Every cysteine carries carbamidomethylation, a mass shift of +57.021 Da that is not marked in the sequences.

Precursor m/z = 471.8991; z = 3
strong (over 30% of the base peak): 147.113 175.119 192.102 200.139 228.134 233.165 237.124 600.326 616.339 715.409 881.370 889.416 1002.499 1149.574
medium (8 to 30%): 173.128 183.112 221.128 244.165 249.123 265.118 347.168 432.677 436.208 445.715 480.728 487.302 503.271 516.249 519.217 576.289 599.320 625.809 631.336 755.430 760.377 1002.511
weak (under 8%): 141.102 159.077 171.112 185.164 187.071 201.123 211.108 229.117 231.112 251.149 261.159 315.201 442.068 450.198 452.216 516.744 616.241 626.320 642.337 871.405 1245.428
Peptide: YTFIEECRAPK (99%)
Formula: C63H96N16O19S
Backbone bonds with an ion: 9 of 10
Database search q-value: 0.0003
Protein match: T-complex protein 1 subunit zeta (cct-6, P46550)
Residues: 364-374
Peak labels:
- 147.113: y1+
- 244.165: y2+
- 315.201: y3+
- 631.336: y5+
- 760.377: y6+
- 889.416: y7+
- 1002.499: y8+
- 1149.574: y9+
- 625.809: y10++
- 265.118: b2+
- 871.405: y7-H2O+
- 436.208: y7-H2O++
- 237.124: a2+

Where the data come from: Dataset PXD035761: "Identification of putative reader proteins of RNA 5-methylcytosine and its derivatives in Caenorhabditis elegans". Species: Caenorhabditis elegans. Sample conditions: material: whole worm lysate, RNA bait pulldown; time: gravid adult; medium: NGM plates with E. coli HB101. enzyme=trypsin. Spectrometer: Q Exactive. Peaks come from MaxQuant's processed lists, in which most multiply charged fragments are given as 1+.